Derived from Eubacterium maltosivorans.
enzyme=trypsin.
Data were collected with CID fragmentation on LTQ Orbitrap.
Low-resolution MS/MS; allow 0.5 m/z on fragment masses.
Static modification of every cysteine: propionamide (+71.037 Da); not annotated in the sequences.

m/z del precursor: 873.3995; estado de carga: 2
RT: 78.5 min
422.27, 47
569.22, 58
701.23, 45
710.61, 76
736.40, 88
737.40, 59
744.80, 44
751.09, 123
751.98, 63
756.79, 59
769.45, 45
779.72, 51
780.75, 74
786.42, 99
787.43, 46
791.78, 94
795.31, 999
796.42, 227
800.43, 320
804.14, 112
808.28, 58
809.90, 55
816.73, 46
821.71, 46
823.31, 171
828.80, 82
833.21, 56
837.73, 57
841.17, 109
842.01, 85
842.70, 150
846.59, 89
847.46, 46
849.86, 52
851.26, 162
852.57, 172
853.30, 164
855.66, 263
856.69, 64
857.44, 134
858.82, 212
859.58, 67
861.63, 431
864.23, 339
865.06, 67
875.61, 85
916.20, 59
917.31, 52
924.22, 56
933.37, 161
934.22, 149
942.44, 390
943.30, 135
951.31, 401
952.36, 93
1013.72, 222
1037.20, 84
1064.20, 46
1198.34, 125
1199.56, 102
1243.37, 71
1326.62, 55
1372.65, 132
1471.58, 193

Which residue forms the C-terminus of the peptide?
Lysine, symbol K.

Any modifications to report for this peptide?
Yes. On the peptide: oxidation on M13.

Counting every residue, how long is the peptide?
15 residues long.

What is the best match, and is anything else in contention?
GQSFQGQAFPEFM(ox)QK
ID confidence: confident, 99%

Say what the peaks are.
y3 422.27
y4 569.22
y13²⁺ 780.75
b8-H2O 786.42
b8-H2O 13C 787.43
y6 795.31
y6 13C 796.42
b8 804.14
prec-H2O²⁺ 864.23
y7-H2O 924.22
b9-H2O 933.37
y7 942.44
y7 13C 943.30
b9 951.31
b9 13C 952.36
y10 1198.34
y11 1326.62
b13 1471.58

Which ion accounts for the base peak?
The signal at m/z 795.31 corresponds to y6, namely the last 6 residues (PEFMQK), charge 1+.

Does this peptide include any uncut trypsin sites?
None were missed.